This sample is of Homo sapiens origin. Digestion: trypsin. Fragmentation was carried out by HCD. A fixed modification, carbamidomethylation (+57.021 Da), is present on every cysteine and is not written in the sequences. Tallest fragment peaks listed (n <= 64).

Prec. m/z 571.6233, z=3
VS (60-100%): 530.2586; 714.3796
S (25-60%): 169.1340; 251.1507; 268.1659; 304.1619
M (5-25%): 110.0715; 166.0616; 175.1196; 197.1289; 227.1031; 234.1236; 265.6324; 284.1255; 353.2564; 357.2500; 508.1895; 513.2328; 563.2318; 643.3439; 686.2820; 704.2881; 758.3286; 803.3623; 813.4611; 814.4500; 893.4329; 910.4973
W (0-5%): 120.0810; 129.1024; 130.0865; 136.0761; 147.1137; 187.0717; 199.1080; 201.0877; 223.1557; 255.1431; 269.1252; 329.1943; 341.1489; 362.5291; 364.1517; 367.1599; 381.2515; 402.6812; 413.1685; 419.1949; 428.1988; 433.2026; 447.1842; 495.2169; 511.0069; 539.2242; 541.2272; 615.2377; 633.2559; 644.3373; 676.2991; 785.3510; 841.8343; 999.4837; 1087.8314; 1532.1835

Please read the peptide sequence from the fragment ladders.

The precursor has m/z 571.6233 and charge 3+, which gives a neutral mass of 1711.848 Da.

Reading from the C-terminal end, the y series starts at water plus a proton (19.018):
y1 175.1196: +156.1018 = R
y2 304.1619: +129.0423 = E
y3 433.2026: +129.0407 = E
y4 530.2586: +97.0560 = P
y5 643.3439: +113.0853 = L/I
y6 714.3796: +71.0357 = A
y7 813.4611: +99.0815 = V
y8 910.4973: +97.0362 = P
Last y -> MH+ (whole peptide): 802.36 = residues not identified by this step

b series, N-terminal end first, starting from the mass of a proton (1.007):
b(n) 447.1842: +446.1769 = residues not identified by this step
b(n) 633.2559: +186.0717 = a gap that may be W, or A + D, or E + G (this step gives no order)
b(n) 704.2881: +71.0322 = A
b(n) 803.3623: +99.0742 = V
b(n) 999.4837: +196.1214 = a gap that may be P + V (this step gives no order)

From these steps alone: [446.1769][186.0717]AVPVALPEER. I and L are not distinguished.

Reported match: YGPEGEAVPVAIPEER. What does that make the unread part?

446.1769: YGPE, 446.180 by calculation
186.0717: GE, 186.064 by calculation
Peptide mass: 1711.842 Da (calculated).

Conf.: 0.99
Labelled peaks: y(4) 530.2586, y(6) 714.3796, y(2) 304.1619, internal VP-CO 169.1340, internal AVP 268.1659, internal VP 197.1289, b(8) 803.3623, y(8) 910.4973, y(1) 175.1196, y(5) 643.3439, y(7) 813.4611, internal PE 227.1031, y(4)²⁺ 265.6324, b(7) 704.2881, internal GPE 284.1255, y(4)-NH3 513.2328, b(7)-H2O 686.2820, b(8)-H2O 785.3510, a(4) 419.1949, imm Y 136.0761, internal PE-CO 199.1080, b(10) 999.4837, a(7) 676.2991, internal PVAI 381.2515, y(3) 433.2026, b(6)-H2O 615.2377, b(6) 633.2559, b(4) 447.1842, internal PEGE 413.1685, internal GPEG 341.1489, internal EG 187.0717, internal EA 201.0877